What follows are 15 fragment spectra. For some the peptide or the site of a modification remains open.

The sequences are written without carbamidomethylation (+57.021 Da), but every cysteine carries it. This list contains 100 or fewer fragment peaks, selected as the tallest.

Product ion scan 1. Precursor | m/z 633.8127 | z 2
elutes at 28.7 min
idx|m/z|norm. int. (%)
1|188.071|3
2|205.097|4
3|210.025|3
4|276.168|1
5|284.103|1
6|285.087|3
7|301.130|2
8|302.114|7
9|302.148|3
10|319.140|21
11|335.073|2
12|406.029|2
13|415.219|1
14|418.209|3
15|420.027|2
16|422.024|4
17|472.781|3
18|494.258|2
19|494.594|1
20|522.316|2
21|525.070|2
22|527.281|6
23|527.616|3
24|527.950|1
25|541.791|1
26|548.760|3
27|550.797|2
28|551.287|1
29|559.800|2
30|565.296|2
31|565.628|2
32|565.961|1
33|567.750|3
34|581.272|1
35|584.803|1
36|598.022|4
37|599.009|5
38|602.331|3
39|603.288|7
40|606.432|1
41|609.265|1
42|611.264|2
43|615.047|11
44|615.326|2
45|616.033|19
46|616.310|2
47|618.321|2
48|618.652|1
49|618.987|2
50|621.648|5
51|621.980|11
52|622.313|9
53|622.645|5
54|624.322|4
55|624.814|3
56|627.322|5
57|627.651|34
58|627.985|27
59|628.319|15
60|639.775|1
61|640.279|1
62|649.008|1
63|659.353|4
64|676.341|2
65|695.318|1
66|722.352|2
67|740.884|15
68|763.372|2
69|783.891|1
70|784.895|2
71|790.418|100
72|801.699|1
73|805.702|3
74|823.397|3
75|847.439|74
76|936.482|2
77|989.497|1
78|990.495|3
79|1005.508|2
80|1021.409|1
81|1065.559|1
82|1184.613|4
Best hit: VACLTIDTSMR
Conf.: 0.90
Could also be: nothing close
Annotation: 548.760 = y9(2+) | 609.265 = y5 | 722.352 = y6 | 823.397 = y7 | 936.482 = y8

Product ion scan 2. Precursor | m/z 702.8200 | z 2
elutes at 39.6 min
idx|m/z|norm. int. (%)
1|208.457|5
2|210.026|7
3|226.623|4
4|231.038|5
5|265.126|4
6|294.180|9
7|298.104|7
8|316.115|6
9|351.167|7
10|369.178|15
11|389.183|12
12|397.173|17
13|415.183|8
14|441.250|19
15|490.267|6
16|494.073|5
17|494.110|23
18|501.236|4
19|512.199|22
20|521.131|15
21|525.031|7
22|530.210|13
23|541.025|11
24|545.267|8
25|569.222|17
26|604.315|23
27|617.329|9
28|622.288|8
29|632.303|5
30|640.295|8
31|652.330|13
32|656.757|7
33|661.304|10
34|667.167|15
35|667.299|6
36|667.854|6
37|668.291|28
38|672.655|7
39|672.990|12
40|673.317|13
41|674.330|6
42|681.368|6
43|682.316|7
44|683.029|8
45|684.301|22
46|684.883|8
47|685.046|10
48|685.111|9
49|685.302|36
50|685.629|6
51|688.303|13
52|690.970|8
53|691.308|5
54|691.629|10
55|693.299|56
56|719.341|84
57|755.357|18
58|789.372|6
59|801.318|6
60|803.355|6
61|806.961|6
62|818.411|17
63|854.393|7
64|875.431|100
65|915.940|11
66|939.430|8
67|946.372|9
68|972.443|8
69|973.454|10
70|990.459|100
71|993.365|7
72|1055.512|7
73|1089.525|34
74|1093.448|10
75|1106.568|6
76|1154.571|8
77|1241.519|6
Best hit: EGEVDGVDYFFK
Conf.: 0.99
Could also be: nothing close
Annotation: 294.180 = y2 | 298.104 = b3-H2O | 316.115 = b3 | 397.173 = b4-H2O | 415.183 = b4 | 441.250 = y3 | 512.199 = b5-H2O | 530.210 = b5 | 545.267 = y9(2+) | 569.222 = b6-H2O | 604.315 = y4 | 668.291 = b7-H2O | 719.341 = y5 | 818.411 = y6 | 875.431 = y7 | 946.372 = b9-H2O | 972.443 = y8-H2O | 990.459 = y8 | 1089.525 = y9 | 1093.448 = b10-H2O

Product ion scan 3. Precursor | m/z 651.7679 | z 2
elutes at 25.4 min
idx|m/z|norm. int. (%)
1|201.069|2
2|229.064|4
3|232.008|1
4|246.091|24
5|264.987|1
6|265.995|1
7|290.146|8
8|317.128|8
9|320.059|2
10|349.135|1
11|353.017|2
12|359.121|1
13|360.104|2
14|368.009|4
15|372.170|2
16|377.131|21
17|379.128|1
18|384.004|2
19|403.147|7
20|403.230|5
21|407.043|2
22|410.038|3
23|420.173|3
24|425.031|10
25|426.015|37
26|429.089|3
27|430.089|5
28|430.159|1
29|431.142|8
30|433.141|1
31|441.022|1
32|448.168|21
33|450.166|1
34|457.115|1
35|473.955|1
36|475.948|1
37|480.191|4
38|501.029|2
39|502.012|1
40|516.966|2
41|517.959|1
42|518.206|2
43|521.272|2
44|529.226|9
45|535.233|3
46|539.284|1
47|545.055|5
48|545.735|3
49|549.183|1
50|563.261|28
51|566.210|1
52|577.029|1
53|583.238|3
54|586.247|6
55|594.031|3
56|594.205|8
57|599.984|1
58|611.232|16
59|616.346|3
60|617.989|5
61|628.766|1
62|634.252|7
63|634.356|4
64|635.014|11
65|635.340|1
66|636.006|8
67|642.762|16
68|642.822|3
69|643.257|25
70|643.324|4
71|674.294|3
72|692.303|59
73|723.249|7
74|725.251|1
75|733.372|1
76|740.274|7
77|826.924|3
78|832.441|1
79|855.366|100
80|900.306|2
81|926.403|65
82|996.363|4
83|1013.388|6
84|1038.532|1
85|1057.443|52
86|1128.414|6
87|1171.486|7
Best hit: MNMAYECIDR
Conf.: 0.99
Could also be: nothing close
Annotation: 229.064 = b2-NH3 | 246.091 = b2 | 290.146 = y2 | 317.128 = internal NMA | 349.135 = a3 | 359.121 = b3-H2O | 360.104 = b3-NH3 | 377.131 = b3 | 403.230 = y3 | 420.173 = a4 | 430.159 = b4-H2O | 431.142 = b4-NH3 | 448.168 = b4 | 480.191 = internal NMAY | 529.226 = y8(2+) | 563.261 = y4 | 583.238 = a5 | 586.247 = y9(2+) | 594.205 = b5-NH3 | 611.232 = b5 | 642.762 = prec-H2O(2+) | 643.257 = prec-NH3(2+) | 674.294 = y5-H2O | 692.303 = y5 | 723.249 = b6-NH3 | 740.274 = b6 | 855.366 = y6 | 900.306 = b7 | 926.403 = y7 | 996.363 = b8-NH3 | 1013.388 = b8 | 1057.443 = y8 | 1128.414 = b9 | 1171.486 = y9

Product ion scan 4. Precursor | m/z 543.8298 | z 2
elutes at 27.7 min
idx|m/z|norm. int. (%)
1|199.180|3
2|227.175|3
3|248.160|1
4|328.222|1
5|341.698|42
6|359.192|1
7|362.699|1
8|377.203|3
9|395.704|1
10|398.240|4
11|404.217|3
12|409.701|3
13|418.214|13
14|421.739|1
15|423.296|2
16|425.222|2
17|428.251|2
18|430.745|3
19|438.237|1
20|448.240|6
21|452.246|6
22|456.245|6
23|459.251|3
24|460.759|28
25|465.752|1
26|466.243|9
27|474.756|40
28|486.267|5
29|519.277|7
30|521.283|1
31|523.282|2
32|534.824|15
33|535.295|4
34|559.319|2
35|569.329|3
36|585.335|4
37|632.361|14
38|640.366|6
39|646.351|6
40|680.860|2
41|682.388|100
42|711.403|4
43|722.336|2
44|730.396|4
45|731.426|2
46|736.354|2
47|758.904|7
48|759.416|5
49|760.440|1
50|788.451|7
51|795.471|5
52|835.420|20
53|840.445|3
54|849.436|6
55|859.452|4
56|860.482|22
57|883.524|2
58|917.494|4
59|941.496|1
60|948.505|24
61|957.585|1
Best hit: LITLSNQLGK
Conf.: 0.90
Could also be: nothing close
Annotation: 199.180 = a2 | 227.175 = b2 | 328.222 = b3 | 421.739 = y8-H2O(2+) | 423.296 = b4-H2O | 428.251 = y4-NH3 | 430.745 = y8(2+) | 534.824 = prec-H2O(2+) | 559.319 = y5 | 646.351 = y6 | 860.482 = y8 | 883.524 = b8

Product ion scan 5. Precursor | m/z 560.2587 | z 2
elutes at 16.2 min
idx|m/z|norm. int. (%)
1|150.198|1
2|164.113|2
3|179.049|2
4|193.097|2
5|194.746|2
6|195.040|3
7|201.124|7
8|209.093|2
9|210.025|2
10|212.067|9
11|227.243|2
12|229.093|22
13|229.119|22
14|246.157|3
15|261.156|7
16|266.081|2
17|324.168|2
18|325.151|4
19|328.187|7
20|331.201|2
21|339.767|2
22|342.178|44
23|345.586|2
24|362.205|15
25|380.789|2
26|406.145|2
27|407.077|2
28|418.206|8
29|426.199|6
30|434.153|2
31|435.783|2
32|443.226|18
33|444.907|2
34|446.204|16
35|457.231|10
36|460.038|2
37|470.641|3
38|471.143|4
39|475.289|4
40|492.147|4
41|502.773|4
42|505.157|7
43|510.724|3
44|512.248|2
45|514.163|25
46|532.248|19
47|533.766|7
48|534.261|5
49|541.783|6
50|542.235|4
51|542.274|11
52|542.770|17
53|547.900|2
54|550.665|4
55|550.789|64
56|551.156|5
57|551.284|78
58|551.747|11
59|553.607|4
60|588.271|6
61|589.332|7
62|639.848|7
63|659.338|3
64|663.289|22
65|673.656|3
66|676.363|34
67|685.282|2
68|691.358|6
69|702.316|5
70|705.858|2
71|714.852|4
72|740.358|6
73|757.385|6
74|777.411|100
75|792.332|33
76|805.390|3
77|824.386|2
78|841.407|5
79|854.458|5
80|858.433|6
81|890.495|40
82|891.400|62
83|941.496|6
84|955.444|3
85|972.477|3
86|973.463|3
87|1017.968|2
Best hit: VEVEMNGEGR
Conf.: 0.99
Could also be: nothing close
Annotation: 201.124 = a2 | 229.119 = b2 | 328.187 = b3 | 418.206 = y4 | 446.204 = y8(2+) | 457.231 = b4 | 510.724 = y9(2+) | 532.248 = y5 | 551.747 = prec-NH3(2+) | 588.271 = b5 | 663.289 = y6 | 685.282 = b6-NH3 | 702.316 = b6 | 792.332 = y7 | 891.400 = y8

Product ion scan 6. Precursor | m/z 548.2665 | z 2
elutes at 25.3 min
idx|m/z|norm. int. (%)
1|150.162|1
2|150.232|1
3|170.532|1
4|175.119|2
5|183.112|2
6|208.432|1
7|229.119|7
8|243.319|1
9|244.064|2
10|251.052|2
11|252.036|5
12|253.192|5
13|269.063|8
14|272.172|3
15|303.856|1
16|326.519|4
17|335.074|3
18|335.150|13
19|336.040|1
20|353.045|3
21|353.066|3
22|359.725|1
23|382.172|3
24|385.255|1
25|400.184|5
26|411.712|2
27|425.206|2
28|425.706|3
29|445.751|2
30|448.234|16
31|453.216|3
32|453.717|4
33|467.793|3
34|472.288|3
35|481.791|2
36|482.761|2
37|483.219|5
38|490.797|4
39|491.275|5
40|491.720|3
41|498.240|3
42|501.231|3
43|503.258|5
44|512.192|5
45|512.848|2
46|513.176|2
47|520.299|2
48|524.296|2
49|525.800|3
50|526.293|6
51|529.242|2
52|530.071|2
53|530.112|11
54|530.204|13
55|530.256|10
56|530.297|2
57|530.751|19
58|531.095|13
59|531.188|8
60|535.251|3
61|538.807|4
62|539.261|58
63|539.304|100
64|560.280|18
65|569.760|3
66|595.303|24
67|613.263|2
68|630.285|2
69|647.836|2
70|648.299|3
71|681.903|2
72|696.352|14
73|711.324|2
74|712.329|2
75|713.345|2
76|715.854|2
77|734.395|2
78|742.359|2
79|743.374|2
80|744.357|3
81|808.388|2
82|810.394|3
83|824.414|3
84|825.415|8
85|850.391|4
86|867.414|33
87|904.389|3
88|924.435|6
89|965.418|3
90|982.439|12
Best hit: IDGNTFICR
Conf.: 0.50
Could also be: IDGNTFLCR - 0.50
These differ only by I and L, which have the same mass.
Annotation (first sequence): 175.119 = y1 | 229.119 = b2 | 335.150 = y2 | 382.172 = b4-H2O | 400.184 = b4 | 425.206 = y7-H2O(2+) | 448.234 = y3 | 483.219 = b5-H2O | 491.720 = y8(2+) | 501.231 = b5 | 539.261 = prec-H2O(2+) | 595.303 = y4 | 630.285 = b6-H2O | 648.299 = b6 | 696.352 = y5 | 743.374 = b7-H2O | 744.357 = b7-NH3 | 810.394 = y6 | 850.391 = y7-NH3 | 867.414 = y7 | 904.389 = b8-NH3 | 965.418 = y8-NH3 | 982.439 = y8

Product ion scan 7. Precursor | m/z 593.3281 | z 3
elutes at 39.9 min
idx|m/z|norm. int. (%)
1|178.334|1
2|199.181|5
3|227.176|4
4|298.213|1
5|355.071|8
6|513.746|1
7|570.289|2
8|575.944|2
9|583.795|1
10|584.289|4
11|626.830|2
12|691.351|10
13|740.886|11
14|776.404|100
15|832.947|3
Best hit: LIAVEILNADLEEAHK
Conf.: 0.90
Could also be: nothing close
Annotation: 199.181 = a2 | 227.176 = b2 | 298.213 = b3 | 513.746 = y9(2+) | 570.289 = y10(2+) | 626.830 = y11(2+) | 691.351 = y12(2+) | 740.886 = y13(2+) | 776.404 = y14(2+) | 832.947 = y15(2+)

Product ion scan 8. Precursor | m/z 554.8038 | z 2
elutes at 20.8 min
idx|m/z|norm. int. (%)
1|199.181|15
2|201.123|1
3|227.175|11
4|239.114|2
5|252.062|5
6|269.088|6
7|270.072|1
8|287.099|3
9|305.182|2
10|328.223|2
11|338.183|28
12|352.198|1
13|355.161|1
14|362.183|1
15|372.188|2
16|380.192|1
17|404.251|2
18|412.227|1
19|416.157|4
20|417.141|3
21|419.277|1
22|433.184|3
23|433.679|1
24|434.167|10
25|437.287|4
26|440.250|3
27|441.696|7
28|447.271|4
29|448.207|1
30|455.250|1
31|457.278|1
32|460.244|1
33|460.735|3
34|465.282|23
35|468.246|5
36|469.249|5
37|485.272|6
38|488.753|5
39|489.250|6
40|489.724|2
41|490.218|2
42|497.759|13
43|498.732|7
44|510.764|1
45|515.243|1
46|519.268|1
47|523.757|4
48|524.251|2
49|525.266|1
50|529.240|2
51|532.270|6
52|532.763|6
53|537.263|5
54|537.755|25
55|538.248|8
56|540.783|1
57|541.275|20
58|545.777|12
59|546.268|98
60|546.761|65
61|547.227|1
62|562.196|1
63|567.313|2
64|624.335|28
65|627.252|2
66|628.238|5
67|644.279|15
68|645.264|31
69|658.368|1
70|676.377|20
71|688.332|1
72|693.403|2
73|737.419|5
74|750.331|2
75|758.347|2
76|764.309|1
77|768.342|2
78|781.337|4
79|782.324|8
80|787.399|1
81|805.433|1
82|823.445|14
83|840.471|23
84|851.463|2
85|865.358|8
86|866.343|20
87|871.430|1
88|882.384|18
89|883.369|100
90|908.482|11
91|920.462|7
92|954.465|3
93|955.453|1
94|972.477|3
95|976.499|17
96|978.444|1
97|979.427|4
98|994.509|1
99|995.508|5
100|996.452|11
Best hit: LSGNIGYVASK
Conf.: 0.90
Could also be: nothing close
Annotation: 201.123 = b2 | 305.182 = y3 | 355.161 = b4-NH3 | 372.188 = b4 | 404.251 = y4 | 457.278 = a5 | 468.246 = b5-NH3 | 485.272 = b5 | 525.266 = b6-NH3 | 567.313 = y5 | 624.335 = y6 | 688.332 = b7-NH3 | 737.419 = y7 | 787.399 = b8-NH3 | 851.463 = y8 | 908.482 = y9 | 995.508 = y10

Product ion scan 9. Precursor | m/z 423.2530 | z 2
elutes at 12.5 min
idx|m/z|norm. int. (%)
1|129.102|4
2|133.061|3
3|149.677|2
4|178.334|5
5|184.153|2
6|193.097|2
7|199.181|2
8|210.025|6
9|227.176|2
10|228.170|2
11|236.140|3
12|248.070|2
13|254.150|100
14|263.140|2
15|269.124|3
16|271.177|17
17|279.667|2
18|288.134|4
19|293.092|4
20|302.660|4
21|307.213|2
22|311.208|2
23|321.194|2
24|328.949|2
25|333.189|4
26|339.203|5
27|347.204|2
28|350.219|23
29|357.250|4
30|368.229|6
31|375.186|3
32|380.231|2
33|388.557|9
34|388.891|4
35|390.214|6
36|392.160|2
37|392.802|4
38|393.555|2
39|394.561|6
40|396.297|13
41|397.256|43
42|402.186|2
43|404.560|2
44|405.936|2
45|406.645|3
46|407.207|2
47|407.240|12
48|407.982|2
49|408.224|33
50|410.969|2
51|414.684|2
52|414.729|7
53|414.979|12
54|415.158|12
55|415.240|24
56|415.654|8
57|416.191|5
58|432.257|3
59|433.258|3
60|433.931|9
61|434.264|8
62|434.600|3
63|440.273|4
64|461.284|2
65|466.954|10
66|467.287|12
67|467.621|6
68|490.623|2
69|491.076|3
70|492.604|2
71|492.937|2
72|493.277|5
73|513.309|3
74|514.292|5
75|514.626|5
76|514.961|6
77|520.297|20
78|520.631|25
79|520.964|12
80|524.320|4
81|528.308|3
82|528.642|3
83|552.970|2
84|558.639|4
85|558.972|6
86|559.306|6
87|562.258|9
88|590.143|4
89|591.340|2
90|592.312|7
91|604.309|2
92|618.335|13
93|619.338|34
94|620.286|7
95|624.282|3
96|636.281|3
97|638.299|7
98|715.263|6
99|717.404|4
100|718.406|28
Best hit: KVWVSAR
Conf.: 0.90
Could also be: nothing close
Annotation: 228.170 = b2 | 333.189 = y3 | 432.257 = y4 | 618.335 = y5 | 717.404 = y6

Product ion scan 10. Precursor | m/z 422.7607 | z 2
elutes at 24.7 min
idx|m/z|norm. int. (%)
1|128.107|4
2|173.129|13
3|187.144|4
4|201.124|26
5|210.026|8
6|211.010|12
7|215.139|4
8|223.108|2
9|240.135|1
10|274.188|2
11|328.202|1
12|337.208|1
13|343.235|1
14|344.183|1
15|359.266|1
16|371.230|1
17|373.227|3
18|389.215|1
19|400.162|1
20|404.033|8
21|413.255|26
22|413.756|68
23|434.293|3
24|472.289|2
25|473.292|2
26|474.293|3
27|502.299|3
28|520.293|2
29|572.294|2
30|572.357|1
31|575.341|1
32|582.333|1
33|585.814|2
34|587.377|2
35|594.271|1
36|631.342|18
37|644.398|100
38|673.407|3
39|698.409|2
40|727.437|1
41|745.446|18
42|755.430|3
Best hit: VTGIDLVK
Conf.: 0.50
Could also be: VTGIDIVK - 0.50
These differ only by I and L, which have the same mass.
Annotation (first sequence): 173.129 = a2 | 201.124 = b2 | 240.135 = b3-H2O | 343.235 = a4 | 359.266 = y3 | 371.230 = b4 | 373.227 = y7(2+) | 413.756 = prec-H2O(2+) | 474.293 = y4 | 587.377 = y5 | 644.398 = y6 | 698.409 = b7 | 727.437 = y7-H2O | 745.446 = y7

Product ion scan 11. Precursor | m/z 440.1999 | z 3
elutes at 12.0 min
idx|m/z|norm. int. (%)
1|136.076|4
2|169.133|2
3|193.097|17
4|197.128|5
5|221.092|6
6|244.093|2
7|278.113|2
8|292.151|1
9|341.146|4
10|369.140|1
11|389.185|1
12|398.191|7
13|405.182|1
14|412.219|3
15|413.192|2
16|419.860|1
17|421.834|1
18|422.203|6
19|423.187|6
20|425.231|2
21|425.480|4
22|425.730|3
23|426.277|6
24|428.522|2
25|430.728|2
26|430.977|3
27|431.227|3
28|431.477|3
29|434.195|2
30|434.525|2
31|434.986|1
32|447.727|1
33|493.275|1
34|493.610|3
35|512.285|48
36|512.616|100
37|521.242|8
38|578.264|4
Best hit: YNM(+15.99)VPDHAEAR
Conf.: 0.90
Could also be: nothing close
Annotation: 136.076 = imm(Y) | 278.113 = b2 | 292.151 = y5(2+) | 389.185 = y7-H2O(2+) | 398.191 = y7(2+) | 434.195 = prec-H2O(3+) | 434.525 = prec-NH3(3+) | 447.727 = y8(2+) | 521.242 = y9(2+) | 578.264 = y10(2+)

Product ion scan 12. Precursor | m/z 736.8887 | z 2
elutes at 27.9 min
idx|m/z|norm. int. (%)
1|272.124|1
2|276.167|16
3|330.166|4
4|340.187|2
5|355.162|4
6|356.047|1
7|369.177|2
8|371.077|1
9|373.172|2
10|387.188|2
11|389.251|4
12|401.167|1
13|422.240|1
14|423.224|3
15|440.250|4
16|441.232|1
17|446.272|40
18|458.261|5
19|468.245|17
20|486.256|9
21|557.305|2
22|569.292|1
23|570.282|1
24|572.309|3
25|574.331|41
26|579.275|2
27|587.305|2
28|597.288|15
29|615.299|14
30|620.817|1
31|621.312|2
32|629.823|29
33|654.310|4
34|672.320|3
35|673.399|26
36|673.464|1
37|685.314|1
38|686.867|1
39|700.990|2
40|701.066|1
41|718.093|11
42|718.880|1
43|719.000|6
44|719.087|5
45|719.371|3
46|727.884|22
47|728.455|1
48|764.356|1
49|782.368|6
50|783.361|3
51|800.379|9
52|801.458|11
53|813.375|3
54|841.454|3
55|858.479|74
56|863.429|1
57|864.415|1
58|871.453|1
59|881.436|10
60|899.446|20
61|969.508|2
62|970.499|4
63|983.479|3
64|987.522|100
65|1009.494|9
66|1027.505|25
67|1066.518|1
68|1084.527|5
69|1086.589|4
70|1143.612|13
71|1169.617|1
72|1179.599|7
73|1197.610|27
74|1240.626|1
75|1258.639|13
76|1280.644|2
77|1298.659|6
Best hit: TLDGVEGQVQGITR
Conf.: 0.99
Could also be: nothing close
Annotation: 272.124 = internal DGV | 276.167 = y2 | 330.166 = b3 | 369.177 = b4-H2O | 387.188 = b4 | 389.251 = y3 | 401.167 = internal DGVE | 446.272 = y4 | 458.261 = a5 | 468.245 = b5-H2O | 486.256 = b5 | 557.305 = y5-NH3 | 572.309 = y11(2+) | 574.331 = y5 | 587.305 = a6 | 597.288 = b6-H2O | 615.299 = b6 | 620.817 = y12-H2O(2+) | 621.312 = y12-NH3(2+) | 629.823 = y12(2+) | 654.310 = b7-H2O | 672.320 = b7 | 673.399 = y6 | 727.884 = prec-H2O(2+) | 782.368 = b8-H2O | 800.379 = b8 | 801.458 = y7 | 841.454 = y8-NH3 | 858.479 = y8 | 871.453 = a9 | 881.436 = b9-H2O | 899.446 = b9 | 969.508 = y9-H2O | 970.499 = y9-NH3 | 987.522 = y9 | 1009.494 = b10-H2O | 1027.505 = b10 | 1066.518 = b11-H2O | 1084.527 = b11 | 1086.589 = y10 | 1143.612 = y11 | 1169.617 = a12 | 1179.599 = b12-H2O | 1197.610 = b12 | 1240.626 = y12-H2O | 1258.639 = y12 | 1280.644 = b13-H2O | 1298.659 = b13

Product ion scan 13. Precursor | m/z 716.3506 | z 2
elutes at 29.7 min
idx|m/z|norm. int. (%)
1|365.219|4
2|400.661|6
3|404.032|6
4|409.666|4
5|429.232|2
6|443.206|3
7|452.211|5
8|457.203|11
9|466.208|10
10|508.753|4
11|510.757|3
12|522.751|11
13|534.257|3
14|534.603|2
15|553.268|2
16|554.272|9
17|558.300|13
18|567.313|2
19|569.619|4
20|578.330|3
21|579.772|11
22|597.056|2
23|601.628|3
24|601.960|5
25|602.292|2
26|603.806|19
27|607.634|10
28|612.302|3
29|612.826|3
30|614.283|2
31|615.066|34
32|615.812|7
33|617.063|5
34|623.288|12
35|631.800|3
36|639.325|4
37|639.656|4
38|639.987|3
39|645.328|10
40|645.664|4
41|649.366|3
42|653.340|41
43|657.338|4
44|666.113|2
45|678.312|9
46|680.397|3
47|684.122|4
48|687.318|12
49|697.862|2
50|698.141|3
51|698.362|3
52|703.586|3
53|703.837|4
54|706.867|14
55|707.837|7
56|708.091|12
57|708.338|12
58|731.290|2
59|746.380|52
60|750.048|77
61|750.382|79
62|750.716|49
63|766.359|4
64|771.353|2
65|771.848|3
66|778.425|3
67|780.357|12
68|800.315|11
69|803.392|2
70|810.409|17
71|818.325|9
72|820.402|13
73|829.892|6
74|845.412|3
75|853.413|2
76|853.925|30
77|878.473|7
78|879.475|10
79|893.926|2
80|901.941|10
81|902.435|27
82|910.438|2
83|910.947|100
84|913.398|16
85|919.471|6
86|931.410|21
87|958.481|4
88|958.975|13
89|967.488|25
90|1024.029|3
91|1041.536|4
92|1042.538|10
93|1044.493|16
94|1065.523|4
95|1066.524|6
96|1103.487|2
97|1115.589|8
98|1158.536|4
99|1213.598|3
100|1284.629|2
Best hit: SNDPVVYLEHMK
Conf.: 0.90
Could also be: nothing close
Annotation: 558.300 = y9(2+) | 612.302 = b6 | 615.812 = y10(2+) | 639.325 = y5-H2O | 657.338 = y5 | 707.837 = prec-NH3(2+) | 820.402 = y6 | 919.471 = y7 | 1115.589 = y9 | 1213.598 = y10-NH3

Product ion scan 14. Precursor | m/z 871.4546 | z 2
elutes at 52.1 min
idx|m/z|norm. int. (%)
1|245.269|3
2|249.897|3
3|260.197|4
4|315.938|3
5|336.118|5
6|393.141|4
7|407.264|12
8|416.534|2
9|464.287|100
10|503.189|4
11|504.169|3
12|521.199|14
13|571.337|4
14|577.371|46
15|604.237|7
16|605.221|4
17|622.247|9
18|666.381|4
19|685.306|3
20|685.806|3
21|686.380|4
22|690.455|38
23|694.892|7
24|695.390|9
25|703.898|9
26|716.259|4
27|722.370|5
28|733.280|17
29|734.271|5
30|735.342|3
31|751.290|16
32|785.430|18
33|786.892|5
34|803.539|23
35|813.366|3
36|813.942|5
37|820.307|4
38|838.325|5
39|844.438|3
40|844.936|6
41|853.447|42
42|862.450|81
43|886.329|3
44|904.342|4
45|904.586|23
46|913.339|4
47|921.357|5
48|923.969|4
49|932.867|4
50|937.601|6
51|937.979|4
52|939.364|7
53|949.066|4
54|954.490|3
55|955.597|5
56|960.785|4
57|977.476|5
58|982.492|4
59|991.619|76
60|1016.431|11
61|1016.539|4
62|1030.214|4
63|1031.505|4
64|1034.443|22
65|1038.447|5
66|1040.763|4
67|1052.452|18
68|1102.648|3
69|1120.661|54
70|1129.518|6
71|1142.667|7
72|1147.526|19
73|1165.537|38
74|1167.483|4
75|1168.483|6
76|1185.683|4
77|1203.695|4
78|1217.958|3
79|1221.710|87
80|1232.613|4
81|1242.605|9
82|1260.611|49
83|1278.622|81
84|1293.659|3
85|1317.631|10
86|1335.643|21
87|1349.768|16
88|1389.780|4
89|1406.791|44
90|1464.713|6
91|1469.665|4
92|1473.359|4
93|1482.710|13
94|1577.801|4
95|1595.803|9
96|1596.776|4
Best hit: DGYGQTESTLLIGFLK
Conf.: 0.99
Could also be: nothing close
Annotation: 260.197 = y2 | 336.118 = b3 | 393.141 = b4 | 407.264 = y3 | 464.287 = y4 | 503.189 = b5-H2O | 504.169 = b5-NH3 | 521.199 = b5 | 577.371 = y5 | 604.237 = b6-H2O | 605.221 = b6-NH3 | 622.247 = b6 | 666.381 = y12-H2O(2+) | 690.455 = y6 | 694.892 = y13-H2O(2+) | 695.390 = y13-NH3(2+) | 703.898 = y13(2+) | 733.280 = b7-H2O | 751.290 = b7 | 785.430 = y14(2+) | 803.539 = y7 | 813.942 = y15(2+) | 820.307 = b8-H2O | 838.325 = b8 | 862.450 = prec-H2O(2+) | 904.586 = y8 | 921.357 = b9-H2O | 939.364 = b9 | 991.619 = y9 | 1034.443 = b10-H2O | 1052.452 = b10 | 1102.648 = y10-H2O | 1120.661 = y10 | 1147.526 = b11-H2O | 1165.537 = b11 | 1203.695 = y11-H2O | 1221.710 = y11 | 1260.611 = b12-H2O | 1278.622 = b12 | 1317.631 = b13-H2O | 1335.643 = b13 | 1349.768 = y12 | 1406.791 = y13 | 1464.713 = b14-H2O | 1482.710 = b14 | 1595.803 = b15

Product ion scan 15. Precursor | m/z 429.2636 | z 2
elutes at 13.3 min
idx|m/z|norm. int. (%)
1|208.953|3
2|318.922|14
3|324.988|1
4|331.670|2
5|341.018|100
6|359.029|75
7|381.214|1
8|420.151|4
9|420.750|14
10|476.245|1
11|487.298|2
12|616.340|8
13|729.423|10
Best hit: KLEVNVR
Conf.: 0.90
Could also be: nothing close
Annotation: 420.750 = prec-NH3(2+) | 487.298 = y4 | 616.340 = y5 | 729.423 = y6

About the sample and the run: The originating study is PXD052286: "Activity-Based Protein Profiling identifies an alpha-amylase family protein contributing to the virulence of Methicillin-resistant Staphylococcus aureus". The sample analysed here came from Staphylococcus aureus. Live cells labelled with biotinylated probes (2 µM) or DMSO, lysed in RIPA, streptavidin enrichment, on-bead trypsin digestion, C18 cleanup; nanoLC C18 60 min gradient, Orbitrap Exploris 480 DDA Top20; Proteome Discoverer 2.5. Sample details: strain: USA300 JE2; material: cells; medium: tryptic soy agar with 100 mM MgCl2; time: 24 h growth; extract: streptavidin enrichment of probe-labelled proteins. Digestion protease: trypsin. Precursors were fragmented using CID.